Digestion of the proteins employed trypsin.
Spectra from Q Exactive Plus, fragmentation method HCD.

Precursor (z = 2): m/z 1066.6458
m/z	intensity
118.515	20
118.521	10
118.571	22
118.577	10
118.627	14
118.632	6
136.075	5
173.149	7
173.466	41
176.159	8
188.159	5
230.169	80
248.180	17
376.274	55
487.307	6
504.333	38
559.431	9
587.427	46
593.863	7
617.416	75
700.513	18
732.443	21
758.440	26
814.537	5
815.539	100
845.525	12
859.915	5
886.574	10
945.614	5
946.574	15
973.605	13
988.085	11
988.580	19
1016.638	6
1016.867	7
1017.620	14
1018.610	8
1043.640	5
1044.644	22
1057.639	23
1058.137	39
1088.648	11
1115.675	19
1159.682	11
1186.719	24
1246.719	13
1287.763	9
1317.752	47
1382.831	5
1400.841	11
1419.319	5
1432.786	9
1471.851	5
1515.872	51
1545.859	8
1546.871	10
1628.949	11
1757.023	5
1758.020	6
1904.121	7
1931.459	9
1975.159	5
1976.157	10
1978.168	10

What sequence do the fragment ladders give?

The precursor at m/z 1066.6458 with charge 2+ has a neutral mass of 2131.277 Da.

From a start of water plus a proton (19.018), the y ions read from the C-terminal end:
y1 376.274: +357.256 = K(+229.16)
y2 504.333: +128.059 = Q
y3 617.416: +113.083 = L/I
y4 732.443: +115.027 = D
y5 845.525: +113.082 = L/I
y6 946.574: +101.049 = T
y7 1017.620: +71.046 = A
y8 1088.648: +71.028 = A
y9 1159.682: +71.034 = A
y10 1246.719: +87.037 = S
y11 1317.752: +71.033 = A
y12 1432.786: +115.034 = D
y13 1545.859: +113.073 = L/I
Delta mass, final y ion to intact peptide (MH+): 586.43 = K(+229.16) with the terminal +229.16

b fragments, read from the N-terminus, starting with one proton (1.007):
b1 587.427: +586.420 = K(+229.16) with the terminal +229.16
b2 700.513: +113.086 = L/I
b3 815.539: +115.026 = D
b4 886.574: +71.035 = A
b5 973.605: +87.031 = S
b6 1044.644: +71.039 = A
b7 1115.675: +71.031 = A
b8 1186.719: +71.044 = A
b9 1287.763: +101.044 = T
b10 1400.841: +113.078 = L/I
b11 1515.872: +115.031 = D
b12 1628.949: +113.077 = L/I
b13 1757.023: +128.074 = Q
Final b -> MH+ less water: 357.25 = K(+229.16)

The matched sequence, (tmt)-K(tmt)LDASAAATLDIQK(tmt), has a theoretical mass of 2131.282 Da. Caveat: nothing in these steps tells L from I.

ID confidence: secure, 99%
Assigned peaks: 230.169 = whole tag, 376.274 = y1, 487.307 = y2-NH3, 504.333 = y2, 559.431 = a1, 587.427 = b1, 593.863 = b8++, 617.416 = y3, 700.513 = b2, 732.443 = y4, 758.440 = b11++, 815.539 = b3, 845.525 = y5, 886.574 = b4, 945.614 = a5, 946.574 = y6, 973.605 = b5, 1017.620 = y7, 1044.644 = b6, 1057.639 = parent-H2O++, 1058.137 = parent-NH3++, 1088.648 = y8, 1115.675 = b7, 1159.682 = y9, 1186.719 = b8, 1246.719 = y10, 1287.763 = b9, 1317.752 = y11, 1382.831 = b10-H2O, 1400.841 = b10, 1432.786 = y12, 1515.872 = b11, 1545.859 = y13, 1546.871 = y13 isotope, 1628.949 = b12, 1757.023 = b13, 1758.020 = b13 isotope